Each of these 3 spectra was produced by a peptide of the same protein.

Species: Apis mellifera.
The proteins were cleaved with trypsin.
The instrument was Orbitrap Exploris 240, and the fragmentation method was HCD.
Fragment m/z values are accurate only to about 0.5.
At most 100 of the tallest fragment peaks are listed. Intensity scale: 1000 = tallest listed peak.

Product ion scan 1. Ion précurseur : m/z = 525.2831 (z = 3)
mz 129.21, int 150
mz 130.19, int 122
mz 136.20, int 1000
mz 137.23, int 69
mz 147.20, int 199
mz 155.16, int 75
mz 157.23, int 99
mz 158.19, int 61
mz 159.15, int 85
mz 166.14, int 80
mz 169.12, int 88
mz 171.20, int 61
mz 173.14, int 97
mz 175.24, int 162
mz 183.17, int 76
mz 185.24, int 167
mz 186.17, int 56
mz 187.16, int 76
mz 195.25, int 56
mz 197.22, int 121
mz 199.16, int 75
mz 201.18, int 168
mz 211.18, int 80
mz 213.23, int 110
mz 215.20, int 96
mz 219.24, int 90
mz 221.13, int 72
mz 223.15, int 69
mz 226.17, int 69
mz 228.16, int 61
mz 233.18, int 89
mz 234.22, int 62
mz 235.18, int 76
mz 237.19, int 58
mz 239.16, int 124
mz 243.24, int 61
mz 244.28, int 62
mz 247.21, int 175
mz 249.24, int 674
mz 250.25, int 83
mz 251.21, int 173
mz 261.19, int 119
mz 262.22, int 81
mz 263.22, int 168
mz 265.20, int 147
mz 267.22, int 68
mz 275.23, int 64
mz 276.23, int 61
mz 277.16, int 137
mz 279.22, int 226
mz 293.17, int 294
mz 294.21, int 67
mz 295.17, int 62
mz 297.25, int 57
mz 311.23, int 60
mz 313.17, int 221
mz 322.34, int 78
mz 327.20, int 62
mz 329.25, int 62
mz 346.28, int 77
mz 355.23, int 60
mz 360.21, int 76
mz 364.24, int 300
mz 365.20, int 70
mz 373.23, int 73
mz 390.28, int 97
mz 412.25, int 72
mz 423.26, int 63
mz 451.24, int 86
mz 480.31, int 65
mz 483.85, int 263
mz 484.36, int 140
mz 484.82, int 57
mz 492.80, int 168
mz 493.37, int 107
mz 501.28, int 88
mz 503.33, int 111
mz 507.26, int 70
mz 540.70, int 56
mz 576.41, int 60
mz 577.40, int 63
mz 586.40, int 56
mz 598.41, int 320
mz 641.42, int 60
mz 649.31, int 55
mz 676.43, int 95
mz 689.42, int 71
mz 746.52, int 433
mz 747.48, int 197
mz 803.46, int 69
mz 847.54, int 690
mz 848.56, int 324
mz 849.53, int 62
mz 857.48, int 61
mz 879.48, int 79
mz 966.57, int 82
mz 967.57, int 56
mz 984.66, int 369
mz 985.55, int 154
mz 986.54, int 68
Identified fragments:
175.24: y1
390.28: y3
503.33: y4
689.42: y6
746.52: y7
847.54: y8
984.66: y9
492.80: y9++
277.16: b2
364.24: b6++
157.23: y1-H2O
249.24: a2
136.20: Imm-Y
747.48: y7 13C
848.56: y8 13C
985.55: y9 13C
ID: IYEAIHTGSVINTR
Assignment confidence: 99%

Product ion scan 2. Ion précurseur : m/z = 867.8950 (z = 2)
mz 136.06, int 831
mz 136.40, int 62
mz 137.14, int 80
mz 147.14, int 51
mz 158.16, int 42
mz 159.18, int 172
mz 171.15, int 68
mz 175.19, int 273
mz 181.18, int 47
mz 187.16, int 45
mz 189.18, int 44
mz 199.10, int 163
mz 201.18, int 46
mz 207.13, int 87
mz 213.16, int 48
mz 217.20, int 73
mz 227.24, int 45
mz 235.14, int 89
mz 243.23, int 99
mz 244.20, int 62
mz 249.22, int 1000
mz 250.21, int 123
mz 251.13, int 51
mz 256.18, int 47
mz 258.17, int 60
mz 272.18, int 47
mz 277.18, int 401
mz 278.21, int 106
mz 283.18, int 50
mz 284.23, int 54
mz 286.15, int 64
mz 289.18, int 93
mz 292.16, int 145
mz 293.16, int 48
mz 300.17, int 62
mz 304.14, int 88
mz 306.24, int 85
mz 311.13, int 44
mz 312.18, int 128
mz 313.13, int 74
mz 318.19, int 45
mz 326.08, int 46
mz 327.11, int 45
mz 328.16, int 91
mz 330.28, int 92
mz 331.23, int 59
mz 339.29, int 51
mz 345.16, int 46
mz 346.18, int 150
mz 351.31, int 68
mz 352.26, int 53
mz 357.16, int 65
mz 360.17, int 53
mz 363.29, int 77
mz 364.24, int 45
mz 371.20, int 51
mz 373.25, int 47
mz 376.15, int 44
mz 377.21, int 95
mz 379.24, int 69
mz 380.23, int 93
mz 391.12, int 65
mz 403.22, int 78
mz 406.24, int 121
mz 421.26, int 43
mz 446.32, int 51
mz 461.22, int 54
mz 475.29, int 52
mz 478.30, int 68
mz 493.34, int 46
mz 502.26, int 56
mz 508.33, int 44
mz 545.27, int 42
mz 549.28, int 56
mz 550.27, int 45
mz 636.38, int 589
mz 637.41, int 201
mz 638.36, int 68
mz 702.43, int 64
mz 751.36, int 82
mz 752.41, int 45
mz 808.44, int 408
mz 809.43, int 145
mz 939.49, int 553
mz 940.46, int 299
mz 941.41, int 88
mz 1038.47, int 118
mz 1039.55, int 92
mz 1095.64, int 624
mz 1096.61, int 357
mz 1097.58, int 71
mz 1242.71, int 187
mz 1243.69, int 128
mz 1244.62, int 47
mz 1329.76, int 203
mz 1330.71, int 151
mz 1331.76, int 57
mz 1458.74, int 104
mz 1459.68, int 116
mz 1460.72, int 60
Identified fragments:
175.19: y1
306.24: y2
377.21: y3
478.30: y4
549.28: y5
636.38: y6
751.36: y7
808.44: y8
939.49: y9
1038.47: y10
1095.64: y11
1242.71: y12
1329.76: y13
1458.74: y14
277.18: b2
406.24: b3
493.34: b4
158.16: y1-NH3
289.18: y2-NH3
360.17: y3-NH3
475.29: b4-H2O
249.22: a2
637.41: y6 13C
752.41: y7 13C
809.43: y8 13C
940.46: y9 13C
1039.55: y10 13C
1096.61: y11 13C
1243.69: y12 13C
1330.71: y13 13C
1459.68: y14 13C
ID: YLESFGVMGDSATAMR
Assignment confidence: 99%

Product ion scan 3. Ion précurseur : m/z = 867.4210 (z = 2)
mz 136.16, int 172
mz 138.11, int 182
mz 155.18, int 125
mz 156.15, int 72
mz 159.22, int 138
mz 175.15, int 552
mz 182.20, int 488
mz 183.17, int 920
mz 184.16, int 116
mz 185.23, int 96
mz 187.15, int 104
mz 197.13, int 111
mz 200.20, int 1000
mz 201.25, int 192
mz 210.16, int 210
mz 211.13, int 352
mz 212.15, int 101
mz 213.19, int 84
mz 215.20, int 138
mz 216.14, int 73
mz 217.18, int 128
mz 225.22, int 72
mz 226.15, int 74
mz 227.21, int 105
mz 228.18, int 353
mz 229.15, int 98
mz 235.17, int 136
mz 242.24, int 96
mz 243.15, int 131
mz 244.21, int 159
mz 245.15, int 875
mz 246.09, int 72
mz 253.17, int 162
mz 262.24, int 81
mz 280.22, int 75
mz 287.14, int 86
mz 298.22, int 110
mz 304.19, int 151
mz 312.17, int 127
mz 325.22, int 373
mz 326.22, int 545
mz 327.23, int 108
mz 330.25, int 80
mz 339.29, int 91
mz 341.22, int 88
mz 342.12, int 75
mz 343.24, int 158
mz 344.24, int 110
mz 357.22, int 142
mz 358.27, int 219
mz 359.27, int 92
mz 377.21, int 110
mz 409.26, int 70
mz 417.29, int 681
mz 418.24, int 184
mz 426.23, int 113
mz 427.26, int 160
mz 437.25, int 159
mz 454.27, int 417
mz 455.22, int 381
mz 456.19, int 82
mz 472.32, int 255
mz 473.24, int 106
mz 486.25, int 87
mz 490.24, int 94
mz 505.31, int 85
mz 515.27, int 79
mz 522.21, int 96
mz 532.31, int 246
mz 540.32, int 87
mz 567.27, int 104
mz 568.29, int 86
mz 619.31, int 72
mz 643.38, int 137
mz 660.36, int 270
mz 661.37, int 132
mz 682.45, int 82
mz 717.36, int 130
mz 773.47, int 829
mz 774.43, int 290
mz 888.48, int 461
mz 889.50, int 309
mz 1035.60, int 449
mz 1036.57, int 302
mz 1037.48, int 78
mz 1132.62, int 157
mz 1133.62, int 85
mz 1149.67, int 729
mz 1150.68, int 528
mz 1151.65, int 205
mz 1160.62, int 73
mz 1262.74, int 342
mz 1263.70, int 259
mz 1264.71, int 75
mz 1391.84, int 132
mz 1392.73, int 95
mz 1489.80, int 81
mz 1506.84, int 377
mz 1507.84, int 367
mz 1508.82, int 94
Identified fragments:
175.15: y1
304.19: y2
417.29: y3
532.31: y4
660.36: y5
773.47: y6
888.48: y7
1035.60: y8
1149.67: y9
1262.74: y10
1391.84: y11
1506.84: y12
228.18: b2
343.24: b3
472.32: b4
287.14: y2-NH3
515.27: y4-NH3
643.38: y5-NH3
1132.62: y9-NH3
210.16: b2-H2O
211.13: b2-NH3
325.22: b3-H2O
326.22: b3-NH3
454.27: b4-H2O
567.27: b5-H2O
682.45: b6-NH3
200.20: a2
418.24: y3 13C
473.24: b4 13C
661.37: y5 13C
774.43: y6 13C
889.50: y7 13C
1036.57: y8 13C
1133.62: y9-NH3 13C
1150.68: y9 13C
1263.70: y10 13C
1392.73: y11 13C
1507.84: y12 13C
ID: QVDELNFDIQDLER
Assignment confidence: 99%

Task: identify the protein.
Phenoloxidase subunit A3 (406155, A0A8U1BYZ9).

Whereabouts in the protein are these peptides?
QVDELNFDIQDLER (299-312), IYEAIHTGSVINTR (317-330), YLESFGVMGDSATAMR (382-397).

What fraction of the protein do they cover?
The peptides include 44 of the 693 residues of the protein (6%).